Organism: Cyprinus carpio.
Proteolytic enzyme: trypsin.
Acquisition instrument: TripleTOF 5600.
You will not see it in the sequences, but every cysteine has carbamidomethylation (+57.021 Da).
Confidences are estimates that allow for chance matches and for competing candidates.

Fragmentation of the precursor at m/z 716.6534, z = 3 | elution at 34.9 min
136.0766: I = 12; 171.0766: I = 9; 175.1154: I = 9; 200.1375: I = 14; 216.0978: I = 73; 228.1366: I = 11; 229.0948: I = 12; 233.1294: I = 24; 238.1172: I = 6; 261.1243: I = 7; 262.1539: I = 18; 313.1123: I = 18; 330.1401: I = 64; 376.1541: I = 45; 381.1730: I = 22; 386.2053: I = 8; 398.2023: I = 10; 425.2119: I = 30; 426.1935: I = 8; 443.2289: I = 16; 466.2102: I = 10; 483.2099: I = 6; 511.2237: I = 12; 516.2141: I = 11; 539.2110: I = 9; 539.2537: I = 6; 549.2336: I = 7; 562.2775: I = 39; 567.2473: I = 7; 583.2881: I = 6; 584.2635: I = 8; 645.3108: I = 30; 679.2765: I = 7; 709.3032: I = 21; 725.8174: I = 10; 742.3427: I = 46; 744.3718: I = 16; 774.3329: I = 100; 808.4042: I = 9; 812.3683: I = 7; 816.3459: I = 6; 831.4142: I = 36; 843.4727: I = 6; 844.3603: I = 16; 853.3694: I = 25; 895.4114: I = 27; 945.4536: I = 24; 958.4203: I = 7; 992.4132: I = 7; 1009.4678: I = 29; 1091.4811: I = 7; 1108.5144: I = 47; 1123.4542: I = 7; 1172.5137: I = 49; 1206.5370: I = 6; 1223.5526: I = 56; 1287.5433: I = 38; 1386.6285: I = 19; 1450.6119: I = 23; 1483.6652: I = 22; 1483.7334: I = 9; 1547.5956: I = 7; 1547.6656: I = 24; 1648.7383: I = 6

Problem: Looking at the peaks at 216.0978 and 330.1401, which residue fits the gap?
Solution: A residue mass of 114.0429, that of asparagine (N), matches the observed gap of 114.0423.

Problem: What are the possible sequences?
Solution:
#1 TNNLGTPYDYNSVM[+15.9949]HYSR, probability 99%

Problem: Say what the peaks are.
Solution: 136.08 = immonium Y, 216.10 = b2, 228.14 = int(NL), 229.09 = int(NN), 233.13 = int(PY-CO), 261.12 = int(PY), 262.15 = y2, 313.11 = b3-NH3, 330.14 = b3, 376.15 = int(PYD), 386.21 = int(NLGT), 425.21 = y3, 426.19 = b4-NH3, 443.23 = b4, 539.21 = int(PYDY), 562.28 = y4, 583.29 = b6-H2O, 584.26 = b6-NH3, 645.31 = y5-CH4SO, 709.30 = y5, 725.82 = y11++, 774.33 = y12++, 816.35 = y13-NH3++, 831.41 = y7-CH4SO, 844.36 = y14-H2O++, 853.37 = y14++, 895.41 = y7, 945.45 = y8-CH4SO, 958.42 = b9-H2O, 992.41 = y8-NH3, 1009.47 = y8, 1108.51 = y9-CH4SO, 1172.51 = y9, 1223.55 = y10-CH4SO, 1287.54 = y10, 1450.61 = y11, 1483.67 = y12-CH4SO, 1547.67 = y12, 1648.74 = y13

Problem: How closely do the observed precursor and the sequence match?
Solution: The m/z should be 716.6532 in theory, so the error is +0.3 ppm.

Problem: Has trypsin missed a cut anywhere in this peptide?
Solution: The peptide contains none.

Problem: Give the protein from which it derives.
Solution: Metalloendopeptidase (A0A8C1IPB2), residues 314 to 331 (shared; other genes: 3).

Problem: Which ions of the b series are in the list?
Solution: b2, b3 and b4.